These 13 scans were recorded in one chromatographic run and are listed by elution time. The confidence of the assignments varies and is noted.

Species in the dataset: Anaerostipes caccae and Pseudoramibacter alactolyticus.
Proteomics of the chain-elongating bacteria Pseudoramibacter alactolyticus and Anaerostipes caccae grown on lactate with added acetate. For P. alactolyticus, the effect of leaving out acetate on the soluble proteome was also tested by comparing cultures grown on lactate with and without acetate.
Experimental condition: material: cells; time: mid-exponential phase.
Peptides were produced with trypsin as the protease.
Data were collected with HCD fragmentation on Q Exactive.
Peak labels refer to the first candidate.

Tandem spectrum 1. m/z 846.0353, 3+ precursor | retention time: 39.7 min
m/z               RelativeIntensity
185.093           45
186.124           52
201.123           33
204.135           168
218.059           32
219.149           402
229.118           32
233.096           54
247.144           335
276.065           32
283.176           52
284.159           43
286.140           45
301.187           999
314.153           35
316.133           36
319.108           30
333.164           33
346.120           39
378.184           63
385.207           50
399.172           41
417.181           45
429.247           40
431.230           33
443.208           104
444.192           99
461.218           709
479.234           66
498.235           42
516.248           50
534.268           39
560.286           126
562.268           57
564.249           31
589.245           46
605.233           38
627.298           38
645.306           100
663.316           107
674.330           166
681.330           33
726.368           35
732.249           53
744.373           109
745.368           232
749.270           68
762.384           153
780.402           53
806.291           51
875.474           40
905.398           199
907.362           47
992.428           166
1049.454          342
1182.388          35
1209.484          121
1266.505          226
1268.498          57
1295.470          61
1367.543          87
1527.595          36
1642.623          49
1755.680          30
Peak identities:
204.135: y2 +GK
301.187: y3 +P
461.218: y4 +C(cam)
560.286: y5 +V
674.330: y6 +N
745.368: y7 +A
905.398: y8 +C(cam)
992.428: y9 +S
1049.454: y10 +G
1209.484: y11 +C(cam)
1266.505: y12 +G
1367.543: y13 +T
1527.595: y14 +C(cam)
1642.623: y15 +D
1755.680: y16 +L
247.144: b2 +FV
378.184: b3 +M
479.234: b4 +T
681.330: b6 +TT
780.402: b7 +V
186.124: y2-H2O
283.176: y3-H2O
284.159: y3-NH3
443.208: y4-H2O
444.192: y4-NH3
562.268: b5-H2O
663.316: b6-H2O
762.384: b7-H2O
875.474: b8-H2O
219.149: a2
201.123: internal TV
218.059: internal GC(cam)
229.118: internal LD
233.096: internal MT
276.065: internal DC(cam)
319.108: internal C(cam)TG
346.120: internal C(cam)AN
Match: FVMTTTVLDC(cam)TGC(cam)GSC(cam)ANVC(cam)PGK isolated at M+1
Confidence in the match: 0.99
Theoretical neutral mass: 2534.0732 Da
Species: Anaerostipes caccae

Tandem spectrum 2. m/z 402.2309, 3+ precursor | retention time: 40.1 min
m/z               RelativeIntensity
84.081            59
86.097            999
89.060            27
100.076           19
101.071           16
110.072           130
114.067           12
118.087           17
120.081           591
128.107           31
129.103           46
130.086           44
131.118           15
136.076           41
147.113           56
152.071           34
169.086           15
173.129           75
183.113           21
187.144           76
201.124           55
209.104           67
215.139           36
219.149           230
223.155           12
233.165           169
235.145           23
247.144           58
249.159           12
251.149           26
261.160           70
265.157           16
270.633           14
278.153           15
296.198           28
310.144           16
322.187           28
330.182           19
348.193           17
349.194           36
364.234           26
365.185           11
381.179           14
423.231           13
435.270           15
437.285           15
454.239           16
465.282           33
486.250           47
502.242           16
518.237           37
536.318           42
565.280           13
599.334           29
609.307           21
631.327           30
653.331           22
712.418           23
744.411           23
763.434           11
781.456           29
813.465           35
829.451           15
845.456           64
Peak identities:
147.113: y1 +K
310.144: y2 +M(diox)
381.179: y3 +A
518.237: y4 +H
631.327: y5 +L
744.411: y6 +L
845.456: y7 +T
423.231: y7²⁺
261.160: b2 +IF
129.103: y1-H2O
130.086: y1-NH3
233.165: a2
173.129: internal VT-CO
183.113: internal VT-H2O
187.144: internal TL-CO
201.124: internal VT
209.104: internal HA
215.139: internal TL
219.149: internal FV-CO
223.155: internal LH-CO
247.144: internal FV
251.149: internal LH
322.187: internal LHA
330.182: internal FVT-H2O
348.193: internal FVT
364.234: internal LLH
435.270: internal LLHA
465.282: internal TLLH
84.081: K-NH3 immonium
86.097: L/I immonium
110.072: H immonium
120.081: F immonium
Match: IFVTLLHAM(diox)K
Confidence in the match: 0.55

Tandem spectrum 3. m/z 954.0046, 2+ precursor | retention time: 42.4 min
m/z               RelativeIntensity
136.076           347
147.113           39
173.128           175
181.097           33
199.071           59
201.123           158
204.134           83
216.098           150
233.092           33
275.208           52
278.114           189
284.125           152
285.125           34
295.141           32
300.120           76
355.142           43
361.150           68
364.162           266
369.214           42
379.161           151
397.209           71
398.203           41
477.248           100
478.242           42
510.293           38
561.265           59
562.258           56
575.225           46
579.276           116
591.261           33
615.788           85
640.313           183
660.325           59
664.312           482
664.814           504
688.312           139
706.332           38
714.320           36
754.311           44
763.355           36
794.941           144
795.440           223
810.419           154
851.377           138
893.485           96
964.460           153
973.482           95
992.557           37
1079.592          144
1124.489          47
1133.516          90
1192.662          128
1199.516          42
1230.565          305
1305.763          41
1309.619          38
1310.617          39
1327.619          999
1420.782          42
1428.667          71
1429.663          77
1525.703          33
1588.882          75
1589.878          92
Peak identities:
147.113: y1 +K
275.208: y2 +K
893.485: y7
992.557: y8 +V
1079.592: y9 +S
1192.662: y10 +I
1305.763: y11 +I
1420.782: y12 +D
1588.882: y14 +PA
794.941: y14²⁺
714.320: b7
199.071: b2-H2O
300.120: b3-H2O
795.440: y14²⁺ M+1
1589.878: y14 M+1
Match: DTTPADIISVFNNKDKK isolated at M+1
Confidence in the match: 0.90
Theoretical neutral mass: 1904.9844 Da
Species: Anaerostipes caccae

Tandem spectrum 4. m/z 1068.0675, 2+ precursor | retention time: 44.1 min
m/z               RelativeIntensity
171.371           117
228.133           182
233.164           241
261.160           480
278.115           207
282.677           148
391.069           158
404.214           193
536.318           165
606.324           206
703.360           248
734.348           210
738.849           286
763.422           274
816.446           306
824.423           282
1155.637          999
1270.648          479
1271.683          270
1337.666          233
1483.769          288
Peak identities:
404.214: y3 +QEK
703.360: y6 +EGI
816.446: y7 +L
1155.637: y10 +PNK
1483.769: y13 +NVD
261.160: b2 +LF
233.164: a2
228.133: internal LN
278.115: internal NY
Match: LFLNYNVDPNKLEGIQEK isolated at M+1
Confidence in the match: 0.90
Theoretical neutral mass: 2133.1106 Da
Species: Anaerostipes caccae

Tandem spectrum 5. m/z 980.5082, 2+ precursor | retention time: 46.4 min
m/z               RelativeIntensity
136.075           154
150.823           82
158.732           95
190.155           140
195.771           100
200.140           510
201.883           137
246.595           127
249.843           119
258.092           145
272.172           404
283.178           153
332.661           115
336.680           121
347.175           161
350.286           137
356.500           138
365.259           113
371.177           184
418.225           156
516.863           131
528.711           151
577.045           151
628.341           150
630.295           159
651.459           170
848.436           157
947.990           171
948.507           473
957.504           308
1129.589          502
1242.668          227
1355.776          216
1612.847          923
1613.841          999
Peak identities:
272.172: y2 +PR
628.341: y5 +LNE
957.504: y8 +LSE
1129.589: y10 +TA
1242.668: y11 +I
1612.847: y14 +PC(cam)L
200.140: b2 +AK
347.175: b3 +M(ox)
283.178: b3-CH4SO
258.092: internal PC(cam)
371.177: internal PC(cam)L
1613.841: y14 M+1
Match: AKM(ox)PC(cam)LITALSELNEPR isolated at M+1
Confidence in the match: 0.99
Theoretical neutral mass: 1957.9965 Da
Species: Anaerostipes caccae

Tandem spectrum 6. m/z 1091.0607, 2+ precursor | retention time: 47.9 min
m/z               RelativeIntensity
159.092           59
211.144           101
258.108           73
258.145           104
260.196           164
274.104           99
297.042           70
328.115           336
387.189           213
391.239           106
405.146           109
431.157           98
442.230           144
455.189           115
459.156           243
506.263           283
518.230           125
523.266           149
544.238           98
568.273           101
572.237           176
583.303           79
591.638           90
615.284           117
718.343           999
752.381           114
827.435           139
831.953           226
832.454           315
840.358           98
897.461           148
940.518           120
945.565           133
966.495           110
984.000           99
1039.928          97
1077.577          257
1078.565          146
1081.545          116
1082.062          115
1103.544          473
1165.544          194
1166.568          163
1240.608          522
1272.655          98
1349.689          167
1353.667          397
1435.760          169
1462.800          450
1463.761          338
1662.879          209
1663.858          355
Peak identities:
260.196: y2 +IK
391.239: y3 +M
506.263: y4 +D
718.343: y6 +PD
1103.544: y11
1240.608: y12 +H
1353.667: y13 +L
1662.879: y16 +PLV
831.953: y16²⁺
897.461: y17²⁺ +M
387.189: b4
518.230: b5 +M
615.284: b6 +P
827.435: b8 +LV
940.518: b9 +L
1077.577: b10 +H
1349.689: b14
1462.800: b15 +I
1081.545: p-H2O²⁺
1082.062: p-NH3²⁺
211.144: internal PL
274.104: internal TGD
328.115: internal PDD
405.146: internal TGDM
459.156: internal PDDM
572.237: internal PDDMI
832.454: y16²⁺ M+1
Match: LTGDMPLVLHGGTGIPDDMIK isolated at M+1
Confidence in the match: 0.99
Theoretical neutral mass: 2179.1017 Da
Species: Anaerostipes caccae

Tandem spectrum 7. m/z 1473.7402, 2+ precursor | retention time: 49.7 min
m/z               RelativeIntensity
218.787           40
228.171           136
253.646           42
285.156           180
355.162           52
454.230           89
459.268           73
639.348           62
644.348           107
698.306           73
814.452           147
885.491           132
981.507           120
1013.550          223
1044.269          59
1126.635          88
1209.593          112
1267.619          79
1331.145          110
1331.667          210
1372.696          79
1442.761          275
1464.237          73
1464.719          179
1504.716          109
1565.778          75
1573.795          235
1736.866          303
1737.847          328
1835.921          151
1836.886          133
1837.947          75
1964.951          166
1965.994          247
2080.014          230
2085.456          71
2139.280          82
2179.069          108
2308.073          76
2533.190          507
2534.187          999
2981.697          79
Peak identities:
459.268: y4
644.348: y6 +GQ
814.452: y8 +GL
885.491: y9 +A
1013.550: y10 +Q
1126.635: y11 +I
1442.761: y14 +GC(cam)V
1573.795: y15 +M
1736.866: y16 +Y
1835.921: y17 +V
1964.951: y18 +E
2080.014: y19 +D
2179.069: y20 +V
2533.190: y23 +PEQ
1331.145: y24²⁺ +K
285.156: b3 +ANV
639.348: b6 +KPE
981.507: b9 +QVD
1209.593: b11 +EV
1372.696: b12 +Y
1464.237: p-H2O²⁺
1464.719: p-NH3²⁺
228.171: internal VK
355.162: internal PEQ
454.230: internal PEQV
2534.187: y23 M+1
Match: ANVKPEQVDEVYMGC(cam)VIQAGLGQNVAR isolated at M+1
Confidence in the match: 0.99
Theoretical neutral mass: 2944.4535 Da
Species: Anaerostipes caccae

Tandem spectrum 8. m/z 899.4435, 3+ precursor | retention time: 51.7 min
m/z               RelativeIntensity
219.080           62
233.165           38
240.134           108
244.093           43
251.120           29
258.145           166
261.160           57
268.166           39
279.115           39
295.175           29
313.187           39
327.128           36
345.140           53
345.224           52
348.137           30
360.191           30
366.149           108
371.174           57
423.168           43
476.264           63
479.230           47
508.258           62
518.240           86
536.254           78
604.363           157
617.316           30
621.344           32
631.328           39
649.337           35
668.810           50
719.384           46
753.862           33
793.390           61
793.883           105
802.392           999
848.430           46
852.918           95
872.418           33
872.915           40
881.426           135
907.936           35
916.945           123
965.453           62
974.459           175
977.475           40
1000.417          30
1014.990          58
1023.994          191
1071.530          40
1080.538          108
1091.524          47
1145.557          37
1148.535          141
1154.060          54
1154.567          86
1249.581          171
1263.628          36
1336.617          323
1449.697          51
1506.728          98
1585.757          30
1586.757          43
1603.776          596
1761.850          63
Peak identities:
345.224: y3 +GIR
476.264: y4 +M
604.363: y5 +K
719.384: y6 +D
360.191: y6²⁺
848.430: y7 +E
977.475: y8 +E
1091.524: y9 +N
1148.535: y10 +G
1249.581: y11 +T
1336.617: y12 +S
668.810: y12²⁺
1449.697: y13 +L
1506.728: y14 +G
753.862: y14²⁺
1603.776: y15 +P
802.392: y15²⁺
852.918: y16²⁺ +T
1761.850: y17 +G
881.426: y17²⁺
916.945: y18²⁺ +A
974.459: y19²⁺ +D
1023.994: y20²⁺ +V
1080.538: y21²⁺ +L
1154.060: y22²⁺ +F
258.145: b3 +GIS
536.254: b5 +MF
649.337: b6 +L
1585.757: y15-H2O
793.390: y15-H2O²⁺
793.883: y15-NH3²⁺
872.418: y17-H2O²⁺
872.915: y17-NH3²⁺
907.936: y18-H2O²⁺
965.453: y19-H2O²⁺
1014.990: y20-H2O²⁺
1071.530: y21-H2O²⁺
1145.557: y22-NH3²⁺
240.134: b3-H2O
371.174: b4-H2O
518.240: b5-H2O
631.328: b6-H2O
508.258: a5
621.344: a6
219.080: internal SM
233.165: internal FL-CO
244.093: internal NE
251.120: internal MF-CO
261.160: internal FL
268.166: internal PGL
279.115: internal MF
345.140: internal DAGT
348.137: internal SMF-H2O
366.149: internal SMF
479.230: internal ISMF
1154.567: y22²⁺ M+1
1586.757: y15-H2O M+1
Match: GISMFLVDAGTPGLSTGNEEDKMGIR isolated at M+1
Confidence in the match: 0.99
Theoretical neutral mass: 2694.2993 Da
Species: Anaerostipes caccae

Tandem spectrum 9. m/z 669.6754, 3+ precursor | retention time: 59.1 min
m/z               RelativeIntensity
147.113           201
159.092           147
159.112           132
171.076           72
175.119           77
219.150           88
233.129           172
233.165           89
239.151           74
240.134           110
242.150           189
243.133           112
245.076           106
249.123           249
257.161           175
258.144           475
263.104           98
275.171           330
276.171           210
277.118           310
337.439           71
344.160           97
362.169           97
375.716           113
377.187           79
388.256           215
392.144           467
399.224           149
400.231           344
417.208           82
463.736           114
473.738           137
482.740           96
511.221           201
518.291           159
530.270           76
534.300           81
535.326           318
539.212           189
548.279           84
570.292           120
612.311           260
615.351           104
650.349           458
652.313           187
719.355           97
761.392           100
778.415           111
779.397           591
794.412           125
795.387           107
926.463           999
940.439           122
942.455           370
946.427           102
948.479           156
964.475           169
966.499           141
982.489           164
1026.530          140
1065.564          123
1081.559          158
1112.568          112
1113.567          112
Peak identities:
147.113: y1 +K
275.171: y2 +Q
388.256: y3 +I
535.326: y4 +F
650.349: y5 +D
779.397: y6 +E
926.463: y7 +F
463.736: y7²⁺
1112.568: y9 +SV
276.171: b2 +FK
518.291: b4 +IE
794.412: b6 +P(ox)Y
982.489: b8 +TS
1081.559: b9 +V
257.161: y2-H2O
258.144: y2-NH3
761.392: y6-H2O
548.279: y9-NH3²⁺
964.475: b8-H2O
482.740: b8-H2O²⁺
242.150: internal IQ
243.133: internal IE
245.076: internal ED
249.123: internal P(ox)Y-CO
263.104: internal DF
277.118: internal P(ox)Y
392.144: internal FED
539.212: internal FEDF
1113.567: y9 M+1
Match: FKIEP(ox)YTSVFEDFIQK
Confidence in the match: 0.50

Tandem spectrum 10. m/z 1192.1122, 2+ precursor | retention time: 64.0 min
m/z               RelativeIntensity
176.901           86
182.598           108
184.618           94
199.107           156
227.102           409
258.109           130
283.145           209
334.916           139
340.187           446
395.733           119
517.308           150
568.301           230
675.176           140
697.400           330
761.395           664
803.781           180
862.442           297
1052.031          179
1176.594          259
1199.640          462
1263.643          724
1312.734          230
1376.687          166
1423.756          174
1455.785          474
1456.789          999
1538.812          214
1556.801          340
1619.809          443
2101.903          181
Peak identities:
517.308: y5
761.395: y7 +PM(ox)
862.442: y8 +T
1176.594: y11 +NSL
1263.643: y12 +S
1619.809: y15 +DQI
697.400: y7-CH4SO
1199.640: y12-CH4SO
283.145: a2
340.187: internal PEL
Match: YFPELIDQISNSLTPM(ox)VATAR isolated at M+1
Confidence in the match: 0.80
Lower-ranked matches: YFPELIDQISNSLTP(ox)MVATAR isolated at M+1 - 0.10
Too few site-determining ions to place the modification firmly.
Species: Anaerostipes caccae

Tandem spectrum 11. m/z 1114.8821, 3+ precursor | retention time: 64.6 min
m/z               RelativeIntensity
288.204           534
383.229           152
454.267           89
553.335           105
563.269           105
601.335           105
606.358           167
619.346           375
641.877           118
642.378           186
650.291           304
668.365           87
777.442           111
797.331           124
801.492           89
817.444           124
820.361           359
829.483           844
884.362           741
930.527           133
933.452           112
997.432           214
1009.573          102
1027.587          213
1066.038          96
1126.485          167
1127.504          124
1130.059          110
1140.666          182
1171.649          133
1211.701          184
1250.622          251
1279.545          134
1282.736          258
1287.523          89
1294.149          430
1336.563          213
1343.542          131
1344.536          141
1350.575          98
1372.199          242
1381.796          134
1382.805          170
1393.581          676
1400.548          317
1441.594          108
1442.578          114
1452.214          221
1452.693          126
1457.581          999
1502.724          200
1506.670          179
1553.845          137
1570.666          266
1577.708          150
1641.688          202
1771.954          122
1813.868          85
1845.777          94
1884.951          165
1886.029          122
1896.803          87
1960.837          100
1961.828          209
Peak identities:
288.204: y2 +IR
563.269: y4 +C(cam)D
650.291: y5 +S
797.331: y6 +M(ox)
884.362: y7 +S
997.432: y8 +I
1126.485: y9 +E
1343.542: y11 +GC(cam)
1400.548: y12 +G
1457.581: y13 +G
1570.666: y14 +L
1641.688: y15 +A
1845.777: y17 +GF
1960.837: y18 +N(deam)
619.346: b5
829.483: b7 +PI
1027.587: b9 +PT
1140.666: b10 +I
1211.701: b11 +A
606.358: b11²⁺
1282.736: b12 +A
641.877: b12²⁺
1381.796: b13 +V
1553.845: b15 +N(deam)G
777.442: b15²⁺
1771.954: b17 +FA
820.361: y7-CH4SO
933.452: y8-CH4SO
1279.545: y11-CH4SO
1336.563: y12-CH4SO
1393.581: y13-CH4SO
1506.670: y14-CH4SO
1577.708: y15-CH4SO
454.267: b4-H2O
601.335: b5-H2O
1009.573: b9-H2O
801.492: a7
383.229: internal PTIA
553.335: internal PTIAAV
642.378: b12²⁺ M+1
1344.536: y11 M+1
1382.805: b13 M+1
1961.828: y18 M+1
Match: KLETFPIPTIAAVN(deam)GFALGGGC(cam)EISM(ox)SC(cam)DIR isolated at M+1
Confidence in the match: 0.90
Theoretical neutral mass: 3340.6142 Da
Species: Anaerostipes caccae

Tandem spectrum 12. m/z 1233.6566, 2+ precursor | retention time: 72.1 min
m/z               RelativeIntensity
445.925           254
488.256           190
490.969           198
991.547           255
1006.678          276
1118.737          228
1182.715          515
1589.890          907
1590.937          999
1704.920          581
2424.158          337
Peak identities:
1182.715: y12
1589.890: y15 +PFY
1704.920: y16 +D
Match: FLGNESIDPFYGAPTVIVVLADK isolated at M+1
Confidence in the match: 0.60

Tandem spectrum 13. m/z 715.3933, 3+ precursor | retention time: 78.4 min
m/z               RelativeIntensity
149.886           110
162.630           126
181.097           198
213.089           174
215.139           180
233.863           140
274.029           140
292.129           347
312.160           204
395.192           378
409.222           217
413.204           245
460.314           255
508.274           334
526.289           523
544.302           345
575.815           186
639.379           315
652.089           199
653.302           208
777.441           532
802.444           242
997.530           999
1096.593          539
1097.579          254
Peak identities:
460.314: y4
777.441: y7 +STE
997.530: y9 +GY
1096.593: y10 +V
544.302: b5
213.089: b2-H2O
312.160: b3-H2O
413.204: b4-H2O
526.289: b5-H2O
639.379: b6-H2O
802.444: b7-H2O
215.139: internal TI
292.129: internal YQ
Match: ETVTIIYQVVGYSTELLSK isolated at M+1
Confidence in the match: 0.90
Theoretical neutral mass: 2142.1460 Da
Species: Anaerostipes caccae